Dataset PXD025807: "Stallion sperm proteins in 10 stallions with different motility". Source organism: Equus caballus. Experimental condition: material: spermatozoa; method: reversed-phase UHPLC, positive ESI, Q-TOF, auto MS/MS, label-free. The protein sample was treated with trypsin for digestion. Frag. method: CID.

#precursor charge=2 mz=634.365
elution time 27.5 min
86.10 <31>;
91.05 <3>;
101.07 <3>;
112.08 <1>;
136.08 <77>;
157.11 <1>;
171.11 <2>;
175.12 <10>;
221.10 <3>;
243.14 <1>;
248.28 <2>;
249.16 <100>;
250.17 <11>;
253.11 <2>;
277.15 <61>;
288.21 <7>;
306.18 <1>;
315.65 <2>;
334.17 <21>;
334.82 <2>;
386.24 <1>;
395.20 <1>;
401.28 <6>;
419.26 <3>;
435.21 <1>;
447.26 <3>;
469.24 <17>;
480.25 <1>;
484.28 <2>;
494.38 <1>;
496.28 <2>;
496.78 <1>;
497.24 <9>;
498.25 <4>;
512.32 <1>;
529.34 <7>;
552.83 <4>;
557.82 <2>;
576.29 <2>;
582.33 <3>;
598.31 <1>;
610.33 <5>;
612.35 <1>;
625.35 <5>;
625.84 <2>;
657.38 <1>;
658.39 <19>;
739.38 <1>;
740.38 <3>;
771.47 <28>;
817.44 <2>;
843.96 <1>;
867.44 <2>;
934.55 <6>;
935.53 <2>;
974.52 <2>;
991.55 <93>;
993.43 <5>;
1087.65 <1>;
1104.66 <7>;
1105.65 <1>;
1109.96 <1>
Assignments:
249.16 → a2
991.55 → y8
136.08 → imm(Y)
277.15 → b2
86.10 → imm(L/I)
771.47 → y6
334.17 → int(LYG)
658.39 → y5
469.24 → a4
175.12 → y1
497.24 → b4
1104.66 → y9
625.35 → precursor-18^2
610.33 → b5
552.83 → y9^2
447.26 → int(LYGI)
974.52 → y8-17
496.28 → y8^2
171.11 → int(GI)
484.28 → y4-18
157.11 → y1-18
386.24 → y6^2
Peptide call: YLYGIRVEVR
Estimated probability: 0.55
Other possibilities: YLGYIRVEVR [0.05]
Two adjacent residues could be the other way round.